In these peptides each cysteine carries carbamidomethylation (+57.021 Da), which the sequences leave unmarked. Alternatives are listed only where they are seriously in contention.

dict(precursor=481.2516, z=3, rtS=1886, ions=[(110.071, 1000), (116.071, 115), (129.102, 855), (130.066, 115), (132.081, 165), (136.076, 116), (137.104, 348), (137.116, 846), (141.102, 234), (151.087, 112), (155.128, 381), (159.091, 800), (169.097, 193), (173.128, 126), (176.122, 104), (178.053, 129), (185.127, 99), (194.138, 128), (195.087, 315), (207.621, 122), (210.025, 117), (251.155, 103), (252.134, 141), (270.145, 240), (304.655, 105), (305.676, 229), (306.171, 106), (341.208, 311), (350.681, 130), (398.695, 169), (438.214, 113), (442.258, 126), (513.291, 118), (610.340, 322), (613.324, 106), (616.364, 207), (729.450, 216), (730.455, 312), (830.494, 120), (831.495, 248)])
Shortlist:
1. HGK[Label:13C(6)15N(2)]PTDSTPATWK[Label:13C(6)15N(2)] - 99%
PTMs: a heavy SILAC label on K3 and a heavy SILAC label on K13; Chemical formula: C51[13C]12H96N14[15N]4O20; Calculated mass: 1440.7332 Da; Precursor error: -0.2 ppm; Bonds covered: 6 of 12; Protein: H/ACA ribonucleoprotein complex subunit DKC1 (DKC1, O60832); Position in protein: 401-413; Precursor neutral mass: 1440.733 Da
Ion assignments: Imm-H at 110.071; y1-18 at 137.116; Imm-W at 159.091; y1 at 155.128; y5 at 610.340; b2 at 195.087; y2 at 341.208; int(TPA) at 270.145; y5^2 at 305.676; int(TPA-18) at 252.134; y3 at 442.258; y4 at 513.291

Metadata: The sample comes from Homo sapiens. SILAC labelling (light naive, heavy SBP-eIF4A1); streptavidin pulldown from lysates; pulldowns pooled; LC-MS/MS on Q Exactive. Sample conditions: strain: HEK293; material: cells; extract: streptavidin pulldown; silac mix: light naive cells vs heavy SBP-tagged eIF4A1-expressing cells. Enzyme: trypsin. Which instrument? Q Exactive.